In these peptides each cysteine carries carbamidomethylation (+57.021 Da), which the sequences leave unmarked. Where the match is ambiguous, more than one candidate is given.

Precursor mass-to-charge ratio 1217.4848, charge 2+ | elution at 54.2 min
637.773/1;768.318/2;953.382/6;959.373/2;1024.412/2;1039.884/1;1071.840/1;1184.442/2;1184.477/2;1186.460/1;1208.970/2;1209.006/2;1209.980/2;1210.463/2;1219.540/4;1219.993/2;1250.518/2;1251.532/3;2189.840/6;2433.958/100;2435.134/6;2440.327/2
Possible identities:
1) LMLCTNDECICAGENCSMQK - 0.60
Precursor neutral mass: 2432.955 Da
Annotated peaks:
- y8, 953.38
- y9, 1024.41
- y10, 1184.44
- precursor-NH3(2+), 1208.97
- b10, 1250.52
- y18, 2189.84
- precursor, 2433.96

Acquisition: Enzymatic digestion was performed using trypsin. Instrument = timsTOF Pro.